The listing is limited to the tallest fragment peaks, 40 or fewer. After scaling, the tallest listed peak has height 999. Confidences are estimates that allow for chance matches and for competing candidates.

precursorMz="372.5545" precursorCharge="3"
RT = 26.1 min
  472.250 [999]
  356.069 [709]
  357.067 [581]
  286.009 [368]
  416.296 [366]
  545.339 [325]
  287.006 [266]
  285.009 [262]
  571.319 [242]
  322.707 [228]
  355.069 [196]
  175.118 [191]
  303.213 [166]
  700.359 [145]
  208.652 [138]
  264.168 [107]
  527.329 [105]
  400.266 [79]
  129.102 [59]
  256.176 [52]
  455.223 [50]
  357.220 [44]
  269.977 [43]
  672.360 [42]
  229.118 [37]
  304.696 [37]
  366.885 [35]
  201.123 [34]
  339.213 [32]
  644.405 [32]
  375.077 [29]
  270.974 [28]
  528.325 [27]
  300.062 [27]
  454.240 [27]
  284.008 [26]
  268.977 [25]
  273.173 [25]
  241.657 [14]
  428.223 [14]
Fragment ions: 175.118 is y1, 201.123 is internal VT, 208.652 is y3++, 229.118 is internal VE, 256.176 is b2, 264.168 is y4-H2O++, 273.173 is y4++, 303.213 is y2, 322.707 is y5++, 339.213 is b3-H2O, 357.220 is b3, 416.296 is y3, 454.240 is b4-H2O, 455.223 is b4-NH3, 472.250 is b4, 527.329 is y4-H2O, 545.339 is y4, 571.319 is b5, 644.405 is y5, 672.360 is a6, 700.359 is b6
Hits:
#1 RVTDVELKR (0.99)
PTMs: none
Chemical formula: C47H86N16O15
Calculated monoisotopic mass: 1114.6459 Da
Mass error: -3.7 ppm
Intensity explained: 55%
Bond coverage: 7 of 8
Source protein: Ubiquitin carboxyl-terminal hydrolase 32 (USP32, Q8NFA0)
Protein's organism: Homo sapiens
Measured neutral mass: 1114.642 Da

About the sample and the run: Sample: Homo sapiens. Enzyme used for proteolysis: trypsin. The technique used to fragment the peptides was HCD.